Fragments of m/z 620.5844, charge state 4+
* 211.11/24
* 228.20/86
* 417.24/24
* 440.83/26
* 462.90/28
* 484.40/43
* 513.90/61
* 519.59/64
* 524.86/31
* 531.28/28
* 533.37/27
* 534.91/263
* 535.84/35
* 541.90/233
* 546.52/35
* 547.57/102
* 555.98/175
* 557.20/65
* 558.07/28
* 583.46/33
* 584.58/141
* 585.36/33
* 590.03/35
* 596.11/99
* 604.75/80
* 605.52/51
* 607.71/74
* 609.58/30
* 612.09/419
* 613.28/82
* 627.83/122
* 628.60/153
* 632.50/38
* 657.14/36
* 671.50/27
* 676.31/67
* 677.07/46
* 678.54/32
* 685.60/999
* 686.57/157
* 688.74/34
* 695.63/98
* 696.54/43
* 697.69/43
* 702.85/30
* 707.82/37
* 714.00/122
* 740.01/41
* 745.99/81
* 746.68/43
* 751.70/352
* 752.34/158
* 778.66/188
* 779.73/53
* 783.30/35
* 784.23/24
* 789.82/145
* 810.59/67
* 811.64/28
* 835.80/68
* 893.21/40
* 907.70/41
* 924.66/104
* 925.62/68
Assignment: LNLKLLDNWDSVTSTFSKLRE - very strong, 99%
Mods: none | Elemental formula: C111H179N29O35 | Calculated mass: 2478.3118 Da | Matched intensity: 51% | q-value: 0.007 | Protein match: Apolipoprotein A-I (APOA1, P02647) | Precursor neutral mass: 2478.308 Da | Order taken from the database: K4-L6, D10-S11, T13-F16, S17-K18, L19-E21
Fragment annotation:
685.60: y_12^2+
751.70: y_19^3+
534.91: y_9^2+
778.66: y_13^2+
555.98: b_9^2+
789.82: y_20^3+
584.58: y_10^2+
714.00: y_18^3+
924.66: b_8 or b_16^2+
596.11: y_15^3+
695.63: b_6
228.20: b_2
604.75: b_10-18^2+ or b_10-17^2+
810.59: b_7
696.54: b_6 M+1
893.21: y_15^2+
632.50: y_5
678.54: b_6-17
811.64: b_7 M+1
417.24: y_3

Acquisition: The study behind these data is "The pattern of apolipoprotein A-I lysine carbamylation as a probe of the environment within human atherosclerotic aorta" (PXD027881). The origin of the sample is Homo sapiens. Digestion enzyme: Glu-C. Acquisition details: instrument Orbitrap Fusion Lumos, fragmentation CID. Low-resolution MS/MS; allow 0.5 m/z on fragment masses.